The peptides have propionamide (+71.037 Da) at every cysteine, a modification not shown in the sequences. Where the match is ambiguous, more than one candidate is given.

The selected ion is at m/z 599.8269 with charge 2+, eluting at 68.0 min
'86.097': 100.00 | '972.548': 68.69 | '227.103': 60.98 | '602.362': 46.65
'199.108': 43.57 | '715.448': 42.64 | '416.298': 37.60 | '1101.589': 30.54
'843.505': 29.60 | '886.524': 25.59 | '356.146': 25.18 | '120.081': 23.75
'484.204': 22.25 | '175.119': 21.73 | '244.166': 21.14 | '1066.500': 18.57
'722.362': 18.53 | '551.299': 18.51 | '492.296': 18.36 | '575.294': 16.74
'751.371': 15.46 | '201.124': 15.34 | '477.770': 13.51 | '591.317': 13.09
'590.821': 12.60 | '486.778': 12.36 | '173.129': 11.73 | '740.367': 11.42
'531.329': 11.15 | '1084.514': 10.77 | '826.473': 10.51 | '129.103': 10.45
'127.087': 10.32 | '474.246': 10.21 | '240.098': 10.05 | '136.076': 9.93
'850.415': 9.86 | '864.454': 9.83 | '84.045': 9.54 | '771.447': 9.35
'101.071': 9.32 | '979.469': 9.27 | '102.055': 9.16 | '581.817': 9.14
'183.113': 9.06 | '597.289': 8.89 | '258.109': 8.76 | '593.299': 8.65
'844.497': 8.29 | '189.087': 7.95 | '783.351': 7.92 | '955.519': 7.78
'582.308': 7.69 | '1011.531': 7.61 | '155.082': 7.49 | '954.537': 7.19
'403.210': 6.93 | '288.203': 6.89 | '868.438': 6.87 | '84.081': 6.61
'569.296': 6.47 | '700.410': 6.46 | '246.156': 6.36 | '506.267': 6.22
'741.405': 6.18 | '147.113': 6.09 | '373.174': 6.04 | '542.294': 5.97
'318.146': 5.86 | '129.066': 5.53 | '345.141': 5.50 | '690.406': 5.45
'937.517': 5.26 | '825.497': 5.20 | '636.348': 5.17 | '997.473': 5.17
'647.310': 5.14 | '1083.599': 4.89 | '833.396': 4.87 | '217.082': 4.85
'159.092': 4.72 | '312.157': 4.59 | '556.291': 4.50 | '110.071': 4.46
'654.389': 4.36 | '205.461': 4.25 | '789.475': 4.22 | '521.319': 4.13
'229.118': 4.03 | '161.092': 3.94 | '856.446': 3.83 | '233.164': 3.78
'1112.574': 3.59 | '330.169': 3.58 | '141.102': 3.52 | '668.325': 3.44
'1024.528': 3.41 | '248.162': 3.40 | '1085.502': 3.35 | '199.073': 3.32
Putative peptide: PEEQLADKLR
Probability: 0.99
Competing matches: none
Elemental formula: C51H87N15O18
Error: +3.2 ppm
Explained intensity: 58%
Bonds covered: 9 of 9
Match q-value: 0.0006
Protein match: Eukaryotic translation initiation factor 3 subunit J (EIF3J, O75822)
Location: 110-119
Species: Homo sapiens
Neutral mass: 1197.639 Da
Specificity: one end was not made by the enzyme
Stretches of unproven order: none
Interpreted peaks:
- 84.045: immonium E-18
- 84.081: immonium K-17
- 86.097: immonium L/I
- 101.071: immonium Q
- 102.055: immonium E
- 175.119: y1
- 199.108: a2
- 227.103: b2
- 240.098: int. EQ-18
- 258.109: int. EQ
- 288.203: y2
- 356.146: b3
- 416.298: y3
- 477.770: y8-18^2
- 484.204: b4
- 486.778: y8^2
- 531.329: y4
- 542.294: y9-18^2
- 551.299: y9^2
- 569.296: a5
- 590.821: p-18^2
- 591.317: p-17^2
- 597.289: b5
- 602.362: y5
- 668.325: b6
- 715.448: y6
- 783.351: b7
- 825.497: y7-18
- 826.473: y7-17
- 843.505: y7
- 954.537: y8-18
- 955.519: y8-17
- 972.548: y8
- 1024.528: b9
- 1101.589: y9

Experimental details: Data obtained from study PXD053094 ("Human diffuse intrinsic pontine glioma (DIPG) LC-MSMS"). Sample: Homo sapiens. Sample details: material: anti-Flag immunoprecipitate from whole-cell lysate; extract: Flag affinity pull-down, SDS-PAGE gel bands. Proteolytic enzyme: trypsin. Measured on Q Exactive HF (HCD).